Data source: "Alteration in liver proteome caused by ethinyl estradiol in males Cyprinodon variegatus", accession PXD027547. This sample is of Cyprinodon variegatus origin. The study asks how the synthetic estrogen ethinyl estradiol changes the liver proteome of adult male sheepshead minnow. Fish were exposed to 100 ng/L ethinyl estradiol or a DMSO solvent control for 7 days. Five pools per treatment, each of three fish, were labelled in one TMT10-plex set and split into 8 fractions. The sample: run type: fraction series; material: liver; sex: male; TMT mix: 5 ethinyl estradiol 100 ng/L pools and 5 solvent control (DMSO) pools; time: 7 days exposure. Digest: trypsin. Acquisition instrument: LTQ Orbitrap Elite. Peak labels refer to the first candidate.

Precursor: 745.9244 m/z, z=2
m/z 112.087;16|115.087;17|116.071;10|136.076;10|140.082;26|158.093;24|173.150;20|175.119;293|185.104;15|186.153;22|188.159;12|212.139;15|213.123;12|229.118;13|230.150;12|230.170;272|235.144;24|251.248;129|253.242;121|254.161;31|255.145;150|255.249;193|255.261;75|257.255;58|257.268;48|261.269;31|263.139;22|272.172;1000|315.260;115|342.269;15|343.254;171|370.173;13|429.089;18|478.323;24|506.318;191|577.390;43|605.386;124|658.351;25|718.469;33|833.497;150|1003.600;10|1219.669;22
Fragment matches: y(1) = 175.119 | y(2) = 272.172 | y(6) = 658.351 | b(1) = 343.254 | b(2) = 506.318 | b(3) = 605.386 | b(4) = 718.469 | b(5) = 833.497 | b(7) = 1003.600 | b(9) = 1219.669 | y(1)-17 = 158.093 | y(2)-18 = 254.161 | y(2)-17 = 255.145 | y(3)-17 = 370.173 | a(1) = 315.260 | a(2) = 478.323 | a(3) = 577.390 | int. ID = 229.118 | int. YV-28 = 235.144 | int. YV = 263.139 | immonium R-17 = 112.087 | immonium Y = 136.076 | intact tag = 230.170
Possible sequences: {"[+229.1629]-IYVIDIGTDPR": "99%"}
Modified residues: a TMT 6/10/11-plex tag on the N-terminus
Elemental formula: C65[13C]4H112N15[15N]O20
Bond coverage: 8 of 10
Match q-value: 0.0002
Taxon: Cyprinodon variegatus
Order not shown by the fragments: I6-G7, T8-D9